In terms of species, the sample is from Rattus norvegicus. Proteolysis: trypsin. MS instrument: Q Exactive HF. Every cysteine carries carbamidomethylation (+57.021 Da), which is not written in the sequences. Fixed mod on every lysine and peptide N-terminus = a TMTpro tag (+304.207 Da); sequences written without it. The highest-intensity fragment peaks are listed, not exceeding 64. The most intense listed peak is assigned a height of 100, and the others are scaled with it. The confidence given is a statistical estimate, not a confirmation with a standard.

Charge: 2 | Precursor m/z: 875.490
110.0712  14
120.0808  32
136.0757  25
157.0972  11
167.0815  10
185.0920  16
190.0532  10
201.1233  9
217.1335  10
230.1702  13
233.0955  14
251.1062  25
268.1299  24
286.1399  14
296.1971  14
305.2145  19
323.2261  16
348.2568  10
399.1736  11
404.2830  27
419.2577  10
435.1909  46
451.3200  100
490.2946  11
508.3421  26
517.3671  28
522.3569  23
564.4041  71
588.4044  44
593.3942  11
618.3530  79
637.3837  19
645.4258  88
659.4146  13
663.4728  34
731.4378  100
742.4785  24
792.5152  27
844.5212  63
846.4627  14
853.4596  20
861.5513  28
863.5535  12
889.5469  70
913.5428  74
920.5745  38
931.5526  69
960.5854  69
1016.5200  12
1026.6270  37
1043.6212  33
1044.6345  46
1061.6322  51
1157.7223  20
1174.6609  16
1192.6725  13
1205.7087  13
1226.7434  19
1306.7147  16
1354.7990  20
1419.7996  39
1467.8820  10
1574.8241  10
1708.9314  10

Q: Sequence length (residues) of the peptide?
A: Its length is 14 residues.

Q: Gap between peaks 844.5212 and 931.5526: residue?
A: Observed 87.0314, residue mass 87.0320, matched to serine (S).

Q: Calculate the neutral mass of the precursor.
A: Take the m/z, subtract 1.00728, multiply what remains by 2, and you get 1748.965 Da.

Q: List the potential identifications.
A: NAQLLSLISAPSTM (confident, 99%)

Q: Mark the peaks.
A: y2 = 251.1062, y4 = 435.1909, b1 = 419.2577, b2 = 490.2946, b3 = 618.3530, b4 = 731.4378, b5 = 844.5212, b6 = 931.5526, b7 = 1044.6345, b8 = 1157.7223, y2-H2O = 233.0955, b6-H2O = 913.5428, b7-H2O = 1026.6270, b9-H2O = 1226.7434, int(PST-H2O) = 268.1299, int(PST) = 286.1399, whole tag = 305.2145

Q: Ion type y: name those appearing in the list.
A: y2 and y4.

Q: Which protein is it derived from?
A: Nck-associated protein 1 (Nckap1, P55161), residues 226 to 239.

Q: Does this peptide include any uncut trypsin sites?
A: Zero.